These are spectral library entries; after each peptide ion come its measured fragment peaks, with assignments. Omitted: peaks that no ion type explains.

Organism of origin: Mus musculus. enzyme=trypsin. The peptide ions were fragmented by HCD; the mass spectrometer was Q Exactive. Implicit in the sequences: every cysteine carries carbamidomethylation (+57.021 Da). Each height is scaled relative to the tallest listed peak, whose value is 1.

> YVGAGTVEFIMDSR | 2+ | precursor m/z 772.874
ion 136.075: 0.944 (imm. Y)
ion 157.097: 0.033 (internal VG)
ion 175.118: 0.066 (y1)
ion 186.086: 0.026 (internal GAG)
ion 228.133: 0.036 (internal VGA)
ion 235.143: 1.000 (a2)
ion 245.123: 0.033 (y2-NH3)
ion 262.150: 0.701 (y2)
ion 263.138: 0.263 (b2)
ion 287.134: 0.046 (internal GAGT)
ion 320.160: 0.306 (b3)
ion 363.202: 0.045 (a4)
ion 377.177: 0.077 (y3)
ion 391.197: 0.033 (b4)
ion 508.217: 0.135 (y4)
ion 531.255: 0.051 (b6-H2O)
ion 621.301: 0.125 (y5)
ion 632.801: 0.027 (y12-H2O(2+))
ion 768.368: 0.301 (y6)
ion 879.400: 0.039 (y7-H2O)
ion 897.411: 0.449 (y7)
ion 996.479: 0.279 (y8)
ion 1097.528: 0.126 (y9)
ion 1136.540: 0.041 (y10-H2O)
ion 1154.548: 0.404 (y10)
ion 1225.585: 0.100 (y11)
ion 1264.597: 0.089 (y12-H2O)
ion 1282.607: 0.764 (y12)
ion 1381.678: 0.027 (y13)
Probability: 99%

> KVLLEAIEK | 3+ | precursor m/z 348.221
ion 84.045: 0.258 (imm. E-H2O)
ion 84.081: 0.505 (imm. K-NH3)
ion 86.097: 1.000 (imm. L/I)
ion 101.107: 0.035 (a1)
ion 102.055: 0.338 (imm. E)
ion 129.102: 0.266 (y1-H2O)
ion 130.086: 0.123 (y1-NH3)
ion 147.112: 0.204 (y1)
ion 157.133: 0.108 (internal AI-CO)
ion 185.128: 0.057 (internal AI)
ion 200.175: 0.035 (a2)
ion 215.138: 0.037 (internal LE-CO)
ion 243.133: 0.032 (internal LE)
ion 258.144: 0.235 (y2-H2O)
ion 276.154: 0.186 (y2)
ion 313.258: 0.062 (a3)
ion 323.244: 0.063 (b3-H2O)
ion 341.255: 0.173 (b3)
ion 389.239: 0.084 (y3)
ion 426.343: 0.054 (a4)
ion 454.338: 0.080 (b4)
ion 460.276: 0.119 (y4)
ion 571.307: 0.099 (y5-H2O)
Probability: 99%